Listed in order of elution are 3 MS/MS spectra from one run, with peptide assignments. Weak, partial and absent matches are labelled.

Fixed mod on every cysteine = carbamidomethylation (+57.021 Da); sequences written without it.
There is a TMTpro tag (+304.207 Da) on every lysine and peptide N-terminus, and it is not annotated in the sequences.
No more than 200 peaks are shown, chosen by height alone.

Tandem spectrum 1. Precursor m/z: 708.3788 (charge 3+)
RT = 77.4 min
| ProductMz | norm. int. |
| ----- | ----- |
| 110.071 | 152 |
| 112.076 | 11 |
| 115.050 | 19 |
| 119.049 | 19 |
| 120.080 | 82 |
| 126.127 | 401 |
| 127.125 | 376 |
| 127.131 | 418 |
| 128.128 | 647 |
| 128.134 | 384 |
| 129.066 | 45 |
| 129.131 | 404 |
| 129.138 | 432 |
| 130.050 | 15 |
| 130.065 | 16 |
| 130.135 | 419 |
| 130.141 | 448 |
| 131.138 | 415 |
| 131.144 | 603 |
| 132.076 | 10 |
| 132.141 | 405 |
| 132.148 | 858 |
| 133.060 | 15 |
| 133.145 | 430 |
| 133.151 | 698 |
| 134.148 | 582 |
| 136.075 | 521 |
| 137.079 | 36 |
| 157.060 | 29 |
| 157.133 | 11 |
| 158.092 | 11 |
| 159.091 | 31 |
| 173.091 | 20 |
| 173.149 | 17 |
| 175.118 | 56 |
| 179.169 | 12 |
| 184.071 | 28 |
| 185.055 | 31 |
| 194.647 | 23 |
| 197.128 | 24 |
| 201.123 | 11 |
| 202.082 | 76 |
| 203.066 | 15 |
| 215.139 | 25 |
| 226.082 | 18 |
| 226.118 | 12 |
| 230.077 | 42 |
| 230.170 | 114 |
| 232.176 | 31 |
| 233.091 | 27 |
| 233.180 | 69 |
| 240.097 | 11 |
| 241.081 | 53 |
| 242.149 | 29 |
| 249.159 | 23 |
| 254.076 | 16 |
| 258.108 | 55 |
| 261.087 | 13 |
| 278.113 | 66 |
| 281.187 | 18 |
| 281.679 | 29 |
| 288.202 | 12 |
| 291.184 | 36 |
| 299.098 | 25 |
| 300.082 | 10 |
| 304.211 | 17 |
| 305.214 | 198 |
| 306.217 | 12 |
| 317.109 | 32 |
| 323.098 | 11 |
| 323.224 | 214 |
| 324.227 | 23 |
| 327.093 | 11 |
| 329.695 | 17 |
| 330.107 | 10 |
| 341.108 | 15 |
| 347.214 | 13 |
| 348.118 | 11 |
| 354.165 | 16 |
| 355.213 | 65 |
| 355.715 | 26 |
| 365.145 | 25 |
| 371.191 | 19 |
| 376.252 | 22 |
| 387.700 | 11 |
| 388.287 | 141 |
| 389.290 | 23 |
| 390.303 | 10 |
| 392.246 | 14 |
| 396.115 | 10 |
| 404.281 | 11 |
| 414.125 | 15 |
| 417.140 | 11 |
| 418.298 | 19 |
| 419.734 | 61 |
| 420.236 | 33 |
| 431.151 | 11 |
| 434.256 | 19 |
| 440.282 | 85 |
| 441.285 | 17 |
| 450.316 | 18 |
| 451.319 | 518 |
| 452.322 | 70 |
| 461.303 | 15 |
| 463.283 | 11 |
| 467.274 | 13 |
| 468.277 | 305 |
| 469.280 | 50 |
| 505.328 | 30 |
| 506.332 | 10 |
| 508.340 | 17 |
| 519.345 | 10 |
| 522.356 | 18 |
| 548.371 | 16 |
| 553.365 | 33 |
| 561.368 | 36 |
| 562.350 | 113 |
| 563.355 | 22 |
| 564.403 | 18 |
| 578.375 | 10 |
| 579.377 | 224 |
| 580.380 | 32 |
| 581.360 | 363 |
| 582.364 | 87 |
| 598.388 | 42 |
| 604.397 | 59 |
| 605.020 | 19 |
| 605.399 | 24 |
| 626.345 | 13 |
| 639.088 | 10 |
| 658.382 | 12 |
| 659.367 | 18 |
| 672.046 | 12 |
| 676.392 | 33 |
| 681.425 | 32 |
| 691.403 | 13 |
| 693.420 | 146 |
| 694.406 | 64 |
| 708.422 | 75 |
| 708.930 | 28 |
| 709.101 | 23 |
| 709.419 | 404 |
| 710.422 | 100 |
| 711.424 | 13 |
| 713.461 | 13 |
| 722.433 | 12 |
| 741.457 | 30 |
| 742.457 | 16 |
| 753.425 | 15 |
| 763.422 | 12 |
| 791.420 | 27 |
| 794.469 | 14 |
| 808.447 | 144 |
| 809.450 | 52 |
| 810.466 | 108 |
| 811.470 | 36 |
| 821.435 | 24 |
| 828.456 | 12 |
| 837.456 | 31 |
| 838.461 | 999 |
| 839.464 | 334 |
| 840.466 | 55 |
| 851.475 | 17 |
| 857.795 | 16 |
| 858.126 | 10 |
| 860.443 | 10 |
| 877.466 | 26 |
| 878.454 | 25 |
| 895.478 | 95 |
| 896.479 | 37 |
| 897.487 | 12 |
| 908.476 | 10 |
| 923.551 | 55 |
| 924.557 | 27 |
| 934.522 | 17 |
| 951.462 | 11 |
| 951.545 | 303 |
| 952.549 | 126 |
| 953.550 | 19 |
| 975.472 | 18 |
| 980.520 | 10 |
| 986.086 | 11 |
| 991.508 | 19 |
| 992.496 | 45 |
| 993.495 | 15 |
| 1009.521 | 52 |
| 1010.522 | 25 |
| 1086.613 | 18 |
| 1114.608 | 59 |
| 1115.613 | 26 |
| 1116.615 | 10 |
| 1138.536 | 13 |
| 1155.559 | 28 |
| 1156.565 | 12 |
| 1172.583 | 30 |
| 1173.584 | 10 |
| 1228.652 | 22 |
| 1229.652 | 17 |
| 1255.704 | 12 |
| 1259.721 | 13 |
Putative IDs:
1. YLQEIYNSN(deam)NQK | moderate
2. YLQEIYNSNN(deam)QK | very low
The fragments leave the site open.
Organism: Homo sapiens
Fragment annotation for the first candidate:
126.13 reporter ion
127.13 reporter ion
127.13 reporter ion
128.13 reporter ion
128.13 reporter ion
129.13 reporter ion
129.14 reporter ion
130.14 reporter ion
130.14 reporter ion
131.14 reporter ion
131.14 reporter ion
132.14 reporter ion
132.15 reporter ion
133.15 reporter ion
133.15 reporter ion
134.15 reporter ion
136.08 immonium Y
137.08 immonium Y 13C
184.07 int. NS-H2O
185.06 int. SN(deam)-H2O
202.08 int. NS
203.07 int. SN(deam)
230.08 int. N(deam)N
240.10 int. QE-H2O
242.15 int. LQ
258.11 int. QE
278.11 int. YN
281.68 y2-NH3++
299.10 int. NSN(deam)-H2O
305.21 tag ion
306.22 tag ion 13C
317.11 int. NSN(deam)
347.21 y3++
365.15 int. YNS
371.19 int. LQE
431.15 int. NSN(deam)N
440.28 a1+
441.29 a1+ 13C
451.32 y1+
452.32 y1+ 13C
468.28 b1+
469.28 b1+ 13C
553.37 a2+
561.37 y2-H2O+
562.35 y2-NH3+
563.36 y2-NH3+ 13C
579.38 y2+
580.38 y2+ 13C
581.36 b2+
582.36 b2+ 13C
676.39 y3-NH3+
681.43 a3+
691.40 b3-H2O+
693.42 y3+
791.42 y4-NH3+
808.45 y4+
809.45 y4+ 13C
810.47 a4+
811.47 a4+ 13C
821.44 b4-NH3+
838.46 b4+
839.46 b4+ 13C
840.47 b4+ 13C2
877.47 y5-H2O+
878.45 y5-NH3+
895.48 y5+
896.48 y5+ 13C
897.49 y5+ 13C2
923.55 a5+
924.56 a5+ 13C
934.52 b5-NH3+
951.55 b5+
952.55 b5+ 13C
953.55 b5+ 13C2
991.51 y6-H2O+
992.50 y6-NH3+
993.50 y6-NH3+ 13C
1009.52 y6+
1010.52 y6+ 13C
1086.61 a6+
1114.61 b6+
1115.61 b6+ 13C
1116.62 b6+ 13C2
1155.56 y7-NH3+
1156.57 y7-NH3+ 13C
1172.58 y7+
1173.58 y7+ 13C
1228.65 b7+
1229.65 b7+ 13C

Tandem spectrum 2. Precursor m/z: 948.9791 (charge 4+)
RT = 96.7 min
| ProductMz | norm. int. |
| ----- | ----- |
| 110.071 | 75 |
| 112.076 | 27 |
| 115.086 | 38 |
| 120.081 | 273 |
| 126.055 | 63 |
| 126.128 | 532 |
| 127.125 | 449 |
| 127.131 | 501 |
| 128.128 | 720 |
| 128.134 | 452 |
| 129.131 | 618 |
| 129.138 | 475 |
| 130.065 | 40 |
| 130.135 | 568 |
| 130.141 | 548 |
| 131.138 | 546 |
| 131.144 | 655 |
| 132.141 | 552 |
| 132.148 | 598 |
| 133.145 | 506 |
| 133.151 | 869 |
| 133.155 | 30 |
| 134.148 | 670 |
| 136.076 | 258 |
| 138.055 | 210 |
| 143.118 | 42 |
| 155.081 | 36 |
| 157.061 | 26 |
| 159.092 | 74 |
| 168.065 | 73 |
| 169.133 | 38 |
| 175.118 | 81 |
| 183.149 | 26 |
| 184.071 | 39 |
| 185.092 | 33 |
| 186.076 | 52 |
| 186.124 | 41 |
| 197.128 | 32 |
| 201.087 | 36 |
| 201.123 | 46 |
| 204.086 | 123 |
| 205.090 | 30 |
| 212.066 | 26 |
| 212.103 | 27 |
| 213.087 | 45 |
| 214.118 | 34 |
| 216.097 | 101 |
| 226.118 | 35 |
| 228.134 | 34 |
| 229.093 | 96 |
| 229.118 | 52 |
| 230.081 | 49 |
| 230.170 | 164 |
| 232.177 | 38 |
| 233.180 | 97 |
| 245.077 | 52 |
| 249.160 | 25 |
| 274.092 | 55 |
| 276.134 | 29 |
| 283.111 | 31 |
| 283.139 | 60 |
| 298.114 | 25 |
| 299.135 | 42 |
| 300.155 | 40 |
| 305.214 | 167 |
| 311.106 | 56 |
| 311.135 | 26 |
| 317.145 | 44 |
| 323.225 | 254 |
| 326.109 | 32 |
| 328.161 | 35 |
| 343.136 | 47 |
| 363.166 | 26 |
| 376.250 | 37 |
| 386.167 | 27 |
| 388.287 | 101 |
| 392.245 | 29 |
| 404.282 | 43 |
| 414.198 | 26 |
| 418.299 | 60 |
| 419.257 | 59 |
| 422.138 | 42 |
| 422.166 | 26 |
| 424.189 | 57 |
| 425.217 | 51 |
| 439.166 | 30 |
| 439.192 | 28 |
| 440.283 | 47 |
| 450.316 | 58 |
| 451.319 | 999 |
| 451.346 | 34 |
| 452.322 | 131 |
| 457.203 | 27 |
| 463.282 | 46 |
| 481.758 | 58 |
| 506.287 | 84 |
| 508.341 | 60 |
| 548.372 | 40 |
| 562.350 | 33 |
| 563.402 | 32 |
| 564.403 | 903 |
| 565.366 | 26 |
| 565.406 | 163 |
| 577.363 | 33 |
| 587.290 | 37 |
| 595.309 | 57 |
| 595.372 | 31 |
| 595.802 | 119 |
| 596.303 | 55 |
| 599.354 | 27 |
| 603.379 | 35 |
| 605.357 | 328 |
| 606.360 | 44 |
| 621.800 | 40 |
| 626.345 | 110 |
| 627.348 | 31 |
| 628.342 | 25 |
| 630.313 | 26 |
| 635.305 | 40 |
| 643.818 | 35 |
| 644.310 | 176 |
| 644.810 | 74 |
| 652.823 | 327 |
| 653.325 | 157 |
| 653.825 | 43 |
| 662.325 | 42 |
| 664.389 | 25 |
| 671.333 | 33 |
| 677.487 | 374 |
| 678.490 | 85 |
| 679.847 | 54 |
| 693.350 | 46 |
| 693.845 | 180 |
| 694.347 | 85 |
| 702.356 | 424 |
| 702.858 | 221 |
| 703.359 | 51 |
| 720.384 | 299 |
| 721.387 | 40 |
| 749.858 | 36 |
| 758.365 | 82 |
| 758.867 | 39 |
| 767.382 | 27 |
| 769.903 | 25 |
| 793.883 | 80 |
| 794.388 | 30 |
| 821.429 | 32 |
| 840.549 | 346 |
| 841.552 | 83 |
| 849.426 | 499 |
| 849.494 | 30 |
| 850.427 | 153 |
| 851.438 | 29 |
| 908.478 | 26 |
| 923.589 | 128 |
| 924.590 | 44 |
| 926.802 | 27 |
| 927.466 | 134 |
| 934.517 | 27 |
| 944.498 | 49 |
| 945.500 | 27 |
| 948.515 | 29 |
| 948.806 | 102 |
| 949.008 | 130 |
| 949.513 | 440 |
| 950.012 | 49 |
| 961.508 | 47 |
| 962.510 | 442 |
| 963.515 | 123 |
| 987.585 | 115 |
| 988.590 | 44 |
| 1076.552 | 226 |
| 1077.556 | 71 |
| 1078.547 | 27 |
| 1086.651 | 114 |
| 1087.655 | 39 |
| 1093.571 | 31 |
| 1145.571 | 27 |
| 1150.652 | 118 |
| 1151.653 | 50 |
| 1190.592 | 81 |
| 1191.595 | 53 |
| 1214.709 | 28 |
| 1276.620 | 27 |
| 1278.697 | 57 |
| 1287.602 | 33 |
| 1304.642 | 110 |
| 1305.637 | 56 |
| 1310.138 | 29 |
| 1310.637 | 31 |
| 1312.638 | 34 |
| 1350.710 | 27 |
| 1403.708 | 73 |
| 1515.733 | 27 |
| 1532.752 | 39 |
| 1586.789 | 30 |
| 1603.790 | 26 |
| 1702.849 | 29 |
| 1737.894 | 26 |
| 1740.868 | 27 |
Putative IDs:
1. NSVDELNNNVEAVSQTSSSSFQYM(ox)YLLK at M+1 | very high
Organism: Homo sapiens
Fragment annotation:
120.08 immonium F
126.13 reporter ion
127.13 reporter ion
127.13 reporter ion
128.13 reporter ion
128.13 reporter ion
129.13 reporter ion
129.14 reporter ion
130.14 reporter ion
130.14 reporter ion
131.14 reporter ion
131.14 reporter ion
132.14 reporter ion
132.15 reporter ion
133.15 reporter ion
133.15 reporter ion
133.16 reporter ion
134.15 reporter ion
136.08 immonium Y
186.12 int. NV-CO
201.09 int. EA
201.12 int. VE-CO
214.12 int. NV
216.10 int. SQ
228.13 int. LN
229.09 int. NN
229.12 int. VE
245.08 int. DE
276.13 int. FQ
283.11 int. YM(ox)-CO
299.14 int. SQT-H2O
300.16 int. VEA
305.21 tag ion
311.11 int. YM(ox)
317.15 int. SQT
328.16 int. NNV
343.14 int. NNN
363.17 int. SFQ
414.20 int. NVEA
419.26 b1+
424.19 int. M(ox)YL
439.17 int. QYM(ox)
451.32 y1+
452.32 y1+ 13C
457.20 int. NNVE
506.29 b2+
564.40 y2+
565.41 y2+ 13C
577.36 a3+
605.36 b3+
606.36 b3+ 13C
677.49 y3+
678.49 y3+ 13C
720.38 b4+
721.39 b4+ 13C
821.43 a5+
840.55 y4+
841.55 y4+ 13C
849.43 b5+
850.43 b5+ 13C
851.44 b5+ 13C2
923.59 y5-CH4SO+
924.59 y5-CH4SO+ 13C
934.52 a6+
944.50 b6-H2O+
945.50 b6-H2O+ 13C
962.51 b6+
963.52 b6+ 13C
987.59 y5+
988.59 y5+ 13C
1076.55 b7+
1077.56 b7+ 13C
1086.65 y6-CH4SO+
1087.66 y6-CH4SO+ 13C
1150.65 y6+
1151.65 y6+ 13C
1190.59 b8+
1191.60 b8+ 13C
1214.71 y7-CH4SO+
1278.70 y7+
1287.60 b9-NH3+
1304.64 b9+
1305.64 b9+ 13C
1403.71 b10+
1515.73 b11-NH3+
1532.75 b11+
1603.79 b12+
1702.85 b13+

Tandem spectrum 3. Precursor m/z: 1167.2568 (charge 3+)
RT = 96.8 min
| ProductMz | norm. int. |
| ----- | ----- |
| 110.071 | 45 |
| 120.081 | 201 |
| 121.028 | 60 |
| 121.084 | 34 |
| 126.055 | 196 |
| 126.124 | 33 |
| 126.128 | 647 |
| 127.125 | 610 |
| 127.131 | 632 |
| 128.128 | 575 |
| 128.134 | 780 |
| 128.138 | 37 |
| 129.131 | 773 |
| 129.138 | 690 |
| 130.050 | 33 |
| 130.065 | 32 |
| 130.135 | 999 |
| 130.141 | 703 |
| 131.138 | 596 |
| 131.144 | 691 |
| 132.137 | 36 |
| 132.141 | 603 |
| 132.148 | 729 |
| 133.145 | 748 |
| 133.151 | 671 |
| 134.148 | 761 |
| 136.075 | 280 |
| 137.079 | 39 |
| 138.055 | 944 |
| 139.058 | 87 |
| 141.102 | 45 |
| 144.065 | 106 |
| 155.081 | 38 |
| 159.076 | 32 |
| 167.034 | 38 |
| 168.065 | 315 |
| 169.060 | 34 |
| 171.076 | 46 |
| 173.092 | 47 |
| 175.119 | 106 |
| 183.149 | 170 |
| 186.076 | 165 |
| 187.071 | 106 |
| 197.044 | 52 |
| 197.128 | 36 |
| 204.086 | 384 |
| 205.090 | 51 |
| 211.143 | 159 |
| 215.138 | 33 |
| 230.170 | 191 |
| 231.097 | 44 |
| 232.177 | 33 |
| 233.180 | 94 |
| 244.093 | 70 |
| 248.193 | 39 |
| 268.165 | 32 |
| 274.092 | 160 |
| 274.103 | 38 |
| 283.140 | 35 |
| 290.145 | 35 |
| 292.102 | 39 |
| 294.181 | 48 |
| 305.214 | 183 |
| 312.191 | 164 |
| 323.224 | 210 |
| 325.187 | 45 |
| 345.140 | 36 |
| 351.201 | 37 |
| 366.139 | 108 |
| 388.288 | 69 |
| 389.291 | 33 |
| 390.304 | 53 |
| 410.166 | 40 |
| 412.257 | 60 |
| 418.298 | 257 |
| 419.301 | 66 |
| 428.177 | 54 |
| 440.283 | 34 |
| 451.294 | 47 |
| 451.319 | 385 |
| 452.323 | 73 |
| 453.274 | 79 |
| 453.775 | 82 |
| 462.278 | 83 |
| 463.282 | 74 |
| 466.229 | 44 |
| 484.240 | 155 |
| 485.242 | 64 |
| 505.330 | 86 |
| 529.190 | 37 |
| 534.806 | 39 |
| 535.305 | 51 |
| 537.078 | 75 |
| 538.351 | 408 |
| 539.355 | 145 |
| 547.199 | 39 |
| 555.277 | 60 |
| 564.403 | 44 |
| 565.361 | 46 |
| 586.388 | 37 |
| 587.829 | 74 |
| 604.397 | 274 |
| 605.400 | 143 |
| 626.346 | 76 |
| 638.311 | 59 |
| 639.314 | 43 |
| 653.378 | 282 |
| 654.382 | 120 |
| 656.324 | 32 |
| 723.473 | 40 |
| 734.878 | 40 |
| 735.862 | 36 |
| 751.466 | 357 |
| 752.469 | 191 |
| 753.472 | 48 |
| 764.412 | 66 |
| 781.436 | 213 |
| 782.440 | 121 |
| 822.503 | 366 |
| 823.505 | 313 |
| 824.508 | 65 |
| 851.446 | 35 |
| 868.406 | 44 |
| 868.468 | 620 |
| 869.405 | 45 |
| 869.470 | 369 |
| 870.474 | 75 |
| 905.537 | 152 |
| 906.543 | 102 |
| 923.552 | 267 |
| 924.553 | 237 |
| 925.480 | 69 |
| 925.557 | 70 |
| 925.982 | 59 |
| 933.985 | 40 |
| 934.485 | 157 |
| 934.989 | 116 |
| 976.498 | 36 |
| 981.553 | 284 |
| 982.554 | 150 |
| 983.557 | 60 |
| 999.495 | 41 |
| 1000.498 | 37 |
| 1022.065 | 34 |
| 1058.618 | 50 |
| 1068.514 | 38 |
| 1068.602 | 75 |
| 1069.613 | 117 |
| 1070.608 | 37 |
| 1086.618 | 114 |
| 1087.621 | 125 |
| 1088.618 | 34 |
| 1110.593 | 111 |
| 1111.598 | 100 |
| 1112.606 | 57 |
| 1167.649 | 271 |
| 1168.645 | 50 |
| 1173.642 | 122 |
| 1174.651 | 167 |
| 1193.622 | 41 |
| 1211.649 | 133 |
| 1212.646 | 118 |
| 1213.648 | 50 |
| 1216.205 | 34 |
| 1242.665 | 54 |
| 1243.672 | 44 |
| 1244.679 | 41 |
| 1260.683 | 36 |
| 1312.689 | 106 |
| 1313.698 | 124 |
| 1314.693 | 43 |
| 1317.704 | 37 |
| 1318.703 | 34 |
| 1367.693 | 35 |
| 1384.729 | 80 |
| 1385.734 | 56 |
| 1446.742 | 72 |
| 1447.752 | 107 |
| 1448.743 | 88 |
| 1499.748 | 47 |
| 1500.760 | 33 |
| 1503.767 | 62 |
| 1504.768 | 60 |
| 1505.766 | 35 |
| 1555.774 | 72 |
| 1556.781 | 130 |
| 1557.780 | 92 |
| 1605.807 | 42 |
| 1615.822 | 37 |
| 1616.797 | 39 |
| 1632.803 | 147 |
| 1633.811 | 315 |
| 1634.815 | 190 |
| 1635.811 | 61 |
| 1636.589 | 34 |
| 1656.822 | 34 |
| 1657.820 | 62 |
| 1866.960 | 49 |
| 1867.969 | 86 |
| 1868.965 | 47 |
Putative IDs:
1. ISVFATYSSGEGEPLTGDATTELSQDSK at M+1 | very high
Organism: Homo sapiens
Fragment annotation:
120.08 immonium F
121.08 immonium F 13C
126.12 reporter ion
126.13 reporter ion
127.13 reporter ion
127.13 reporter ion
128.13 reporter ion
128.13 reporter ion
128.14 reporter ion
129.13 reporter ion
129.14 reporter ion
130.14 reporter ion
130.14 reporter ion
131.14 reporter ion
131.14 reporter ion
132.14 reporter ion
132.14 reporter ion
132.15 reporter ion
133.15 reporter ion
133.15 reporter ion
134.15 reporter ion
136.08 immonium Y
137.08 immonium Y 13C
155.08 int. AT-H2O
159.08 int. TG
169.06 int. GE-H2O
173.09 int. AT
183.15 int. PL-CO
187.07 int. GE
197.13 int. LT-H2O
211.14 int. PL
215.14 int. LT
231.10 int. TE
244.09 int. QD
274.10 int. SGE
294.18 int. PLT-H2O
305.21 tag ion
312.19 int. PLT
345.14 int. TGDA
390.30 a1+
418.30 b1+
419.30 b1+ 13C
451.32 y1+
452.32 y1+ 13C
484.24 int. PLTGD
485.24 int. PLTGD 13C
505.33 b2+
538.35 y2+
539.36 y2+ 13C
555.28 int. PLTGDA
586.39 b3-H2O+
604.40 b3+
605.40 b3+ 13C
653.38 y3+
654.38 y3+ 13C
723.47 a4+
751.47 b4+
752.47 b4+ 13C
753.47 b4+ 13C2
764.41 y4-NH3+
781.44 y4+
782.44 y4+ 13C
822.50 b5+
823.51 b5+ 13C
824.51 b5+ 13C2
851.45 y5-NH3+
868.47 y5+
869.47 y5+ 13C
870.47 y5+ 13C2
905.54 b6-H2O+
906.54 b6-H2O+ 13C
923.55 b6+
924.55 b6+ 13C
925.56 b6+ 13C2
933.99 y15++
934.49 y15++ 13C
934.99 y15++ 13C2
981.55 y6+
982.55 y6+ 13C
983.56 y6+ 13C2
1058.62 a7+
1068.60 b7-H2O+
1069.61 b7-H2O+ 13C
1070.61 b7-H2O+ 13C2
1086.62 b7+
1087.62 b7+ 13C
1088.62 b7+ 13C2
1110.59 y7+
1111.60 y7+ 13C
1112.61 y7+ 13C2
1173.64 b8+
1174.65 b8+ 13C
1193.62 y8-H2O+
1211.65 y8+
1212.65 y8+ 13C
1213.65 y8+ 13C2
1242.67 b9-H2O+
1243.67 b9-H2O+ 13C
1244.68 b9-H2O+ 13C2
1260.68 b9+
1312.69 y9+
1313.70 y9+ 13C
1314.69 y9+ 13C2
1317.70 b10+
1318.70 b10+ 13C
1446.74 b11+
1447.75 b11+ 13C
1448.74 b11+ 13C2
1503.77 b12+
1504.77 b12+ 13C
1505.77 b12+ 13C2
1555.77 y12+
1556.78 y12+ 13C
1557.78 y12+ 13C2
1632.80 b13+
1633.81 b13+ 13C
1634.82 b13+ 13C2
1635.81 b13+ 13C3
1656.82 y13+
1657.82 y13+ 13C
1866.96 y15+
1867.97 y15+ 13C
1868.97 y15+ 13C2

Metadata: The sample was prepared from Homo sapiens. Cleavage enzyme: trypsin. Instrument: Orbitrap Exploris 480, HCD.